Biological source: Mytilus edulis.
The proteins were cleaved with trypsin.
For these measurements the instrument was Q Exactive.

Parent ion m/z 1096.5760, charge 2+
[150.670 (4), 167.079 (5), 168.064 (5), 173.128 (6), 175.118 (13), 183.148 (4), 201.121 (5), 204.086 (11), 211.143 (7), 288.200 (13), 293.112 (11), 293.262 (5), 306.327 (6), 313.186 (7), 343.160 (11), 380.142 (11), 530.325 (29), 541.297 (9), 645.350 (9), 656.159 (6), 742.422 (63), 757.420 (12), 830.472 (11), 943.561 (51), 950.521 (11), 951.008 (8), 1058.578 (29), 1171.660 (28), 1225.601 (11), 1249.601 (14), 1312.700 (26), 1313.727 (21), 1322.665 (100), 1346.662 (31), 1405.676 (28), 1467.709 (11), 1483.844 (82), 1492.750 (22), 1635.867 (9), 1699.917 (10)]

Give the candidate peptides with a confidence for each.
- YESLTDPSKLDLGKDLEIR [99%]

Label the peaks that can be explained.
ion	m/z
y1	175.12
y2	288.20
y4	530.33
y5	645.35
y7	830.47
y8	943.56
y9	1058.58
y10	1171.66
y13	1483.84
y13^2	742.42
y15	1699.92
y17^2	950.52
b2	293.11
b3	380.14
b11	1249.60
internal SL-CO	173.13
internal SL	201.12
internal PSK	313.19
internal PSKLD	541.30

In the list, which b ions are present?
b2, b3 and b11.